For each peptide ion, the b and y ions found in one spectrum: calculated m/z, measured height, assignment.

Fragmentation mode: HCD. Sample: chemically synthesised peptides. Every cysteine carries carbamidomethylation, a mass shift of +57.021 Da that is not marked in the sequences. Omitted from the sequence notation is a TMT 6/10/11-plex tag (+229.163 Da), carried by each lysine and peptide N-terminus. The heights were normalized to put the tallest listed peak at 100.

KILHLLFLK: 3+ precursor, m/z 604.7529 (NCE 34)
294.218 2 b1++
350.760 11 b2++
376.276 38 y1
407.302 37 b3++
475.831 100 b4++
489.360 27 y2
500.331 5 y6++
532.373 90 b5++
587.428 3 b1
588.915 69 b6++
636.428 56 y3
662.449 24 b7++
700.512 4 b2
718.992 7 b8++
749.512 49 y4
813.596 7 b3
862.596 21 y5
999.655 7 y6

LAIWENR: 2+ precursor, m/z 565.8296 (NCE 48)
175.119 70 y1
289.162 64 y2
343.254 62 b1
414.291 100 b2
418.204 5 y3
527.375 44 b3
604.284 5 y4
713.455 5 b4
717.368 2 y5
788.405 5 y6
842.497 2 b5

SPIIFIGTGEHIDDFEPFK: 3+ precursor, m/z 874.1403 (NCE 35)
317.202 24 b1
376.276 31 y1
523.344 7 y2
527.339 18 b3
620.397 100 y3
640.423 39 b4
688.856 10 y9++
691.388 41 b11++
747.930 7 b12++
749.440 17 y4
781.888 2 y11++
787.492 41 b5
805.443 14 b13++
832.412 2 y12++
860.923 4 y13++
862.956 25 b14++
896.508 25 y5
900.576 26 b6
917.465 2 y14++
936.491 7 b15++
957.597 11 b7
990.999 2 y15++
1001.012 12 b16++
1011.535 19 y6
1047.541 3 y16++
1058.645 8 b8
1115.666 7 b9
1126.562 43 y7
1152.609 3 y18++
1239.646 21 y8
1244.709 44 b10
1376.705 4 y9
1381.768 2 b11
1562.769 2 y11
1720.838 3 y13

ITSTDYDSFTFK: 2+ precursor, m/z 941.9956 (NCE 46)
343.254 80 b1
376.276 86 y1
444.302 100 b2
523.344 24 y2
531.334 18 b3
624.392 13 y3
632.382 7 b4
747.409 45 b5
771.460 3 y4
858.492 12 y5
910.472 3 b6
1025.499 17 b7
1112.531 2 b8

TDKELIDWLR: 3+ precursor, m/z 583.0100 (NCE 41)
175.119 59 y1
288.203 5 y2
331.218 4 b1
402.255 4 b3++
446.245 23 b2
466.776 31 b4++
474.282 75 y3
523.318 26 b5++
579.860 10 b6++
589.309 7 y4
637.374 100 b7++
651.393 12 y8++
702.393 5 y5
708.906 4 y9++
730.414 5 b8++
815.477 7 y6
932.545 2 b4
944.520 4 y7
1273.740 3 b7

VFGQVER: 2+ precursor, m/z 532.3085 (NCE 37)
175.119 100 y1
304.162 6 y2
329.239 34 b1
476.307 14 b2
533.328 30 b3
588.310 15 y5
661.387 98 b4
735.378 62 y6
760.456 32 b5
889.498 41 b6

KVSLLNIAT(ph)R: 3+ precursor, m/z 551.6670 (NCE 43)
175.119 27 y1
294.218 25 b1++
343.752 18 b2++
387.268 62 b3++
443.810 53 b4++
500.352 55 b5++
557.373 100 b6++
587.428 6 b1
613.915 11 b7++
649.434 3 b8++
686.497 2 b2
773.529 3 b3
886.613 4 b4
999.697 3 b5
1113.740 4 b6